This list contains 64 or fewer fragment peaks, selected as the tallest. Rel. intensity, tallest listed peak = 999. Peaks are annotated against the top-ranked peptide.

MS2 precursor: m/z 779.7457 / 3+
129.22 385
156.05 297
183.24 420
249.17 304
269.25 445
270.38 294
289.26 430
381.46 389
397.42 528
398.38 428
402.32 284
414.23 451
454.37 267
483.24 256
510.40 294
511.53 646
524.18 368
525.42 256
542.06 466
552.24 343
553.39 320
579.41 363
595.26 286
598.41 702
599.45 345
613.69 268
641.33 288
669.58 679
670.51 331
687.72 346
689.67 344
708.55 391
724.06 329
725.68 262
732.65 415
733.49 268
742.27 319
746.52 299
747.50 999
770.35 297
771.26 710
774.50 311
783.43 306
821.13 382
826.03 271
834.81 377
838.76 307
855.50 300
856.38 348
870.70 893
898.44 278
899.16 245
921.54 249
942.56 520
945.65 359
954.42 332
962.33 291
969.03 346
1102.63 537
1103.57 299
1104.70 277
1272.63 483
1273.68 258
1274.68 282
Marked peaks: y3 +AAK (289.26), y4 +L (402.32), y6 +PV (598.41), y7 +A (669.58), y9 +C(+57.02)I (942.56), y10 +C(+57.02) (1102.63), y10(2+) (552.24), y12 +GL (1272.63), y14(2+) +PI (742.27), y17(2+) +AGK(+57.02) (898.44), y18(2+) +Q (962.33), b3 +EFH (414.23), b7 (855.50), b15(2+) (870.70), b5-H2O (595.26), a2 (249.17), b14-H2O(2+) or y15-NH3(2+) (826.03), y15(2+) or b14(2+) (834.81), y6 iso1 (599.45), y7 iso1 (670.51), y10 iso1 (1103.57), y12 iso1 (1273.68)
Ranked matches:
1. EFHQAGK(+57.02)PIGLC(+57.02)C(+57.02)IAPVLAAK: 70%
2. something else: 30%
Neutral mass: 2336.215 Da

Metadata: The sample is from Homo sapiens. Peptides were produced with trypsin as the protease. Recorded with HCD fragmentation (instrument: Orbitrap Fusion). The fragment scans are low resolution (about ±0.5 m/z).